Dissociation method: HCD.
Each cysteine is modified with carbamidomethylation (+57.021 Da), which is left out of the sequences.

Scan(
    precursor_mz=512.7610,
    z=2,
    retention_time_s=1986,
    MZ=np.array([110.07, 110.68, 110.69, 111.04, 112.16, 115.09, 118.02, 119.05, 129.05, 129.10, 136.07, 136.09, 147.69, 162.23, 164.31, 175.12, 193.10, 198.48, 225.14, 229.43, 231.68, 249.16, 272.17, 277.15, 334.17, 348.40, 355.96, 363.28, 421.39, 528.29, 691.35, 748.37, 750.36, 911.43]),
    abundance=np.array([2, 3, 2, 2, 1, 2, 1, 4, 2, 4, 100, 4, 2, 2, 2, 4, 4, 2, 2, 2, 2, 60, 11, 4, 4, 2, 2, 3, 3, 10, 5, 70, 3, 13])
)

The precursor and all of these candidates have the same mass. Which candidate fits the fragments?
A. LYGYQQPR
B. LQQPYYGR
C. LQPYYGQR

A, peptide LYGYQQPR. The b and y ion matches total 8 for A, 2 for B and 2 for C.

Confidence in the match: confident, 99%
Assigned peaks: imm Y (136.07), y1 (175.12), a2 (249.16), y2 (272.17), b2 (277.15), b3 (334.17), y4 (528.29), y5 (691.35), y6 (748.37), y7 (911.43)